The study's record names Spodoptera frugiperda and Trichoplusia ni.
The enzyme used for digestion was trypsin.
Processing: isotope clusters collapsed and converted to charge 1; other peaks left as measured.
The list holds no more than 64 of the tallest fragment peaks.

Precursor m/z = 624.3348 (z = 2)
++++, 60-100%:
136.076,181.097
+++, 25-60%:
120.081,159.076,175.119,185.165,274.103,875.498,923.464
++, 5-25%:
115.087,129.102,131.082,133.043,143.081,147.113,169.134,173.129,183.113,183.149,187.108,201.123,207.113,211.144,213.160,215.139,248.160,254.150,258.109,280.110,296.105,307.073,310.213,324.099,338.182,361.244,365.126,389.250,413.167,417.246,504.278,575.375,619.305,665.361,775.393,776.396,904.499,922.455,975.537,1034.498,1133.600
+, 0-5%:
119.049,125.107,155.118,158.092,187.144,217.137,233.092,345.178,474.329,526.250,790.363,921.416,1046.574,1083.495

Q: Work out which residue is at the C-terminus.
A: R (arginine).

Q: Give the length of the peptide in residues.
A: 11 residues long.

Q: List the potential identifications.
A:
- SADVPLVVEYR | almost certain

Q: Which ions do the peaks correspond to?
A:
ion	m/z
y1	175.12
y2	338.18
y5	665.36
y7	875.50
b2	159.08
b3	274.10
y1-17	158.09
a2	131.08
VPL internal	310.21
imm Y	136.08

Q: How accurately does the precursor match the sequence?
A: The computed m/z is 624.3352; the error is therefore -0.6 ppm.

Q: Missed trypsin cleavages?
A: It has none.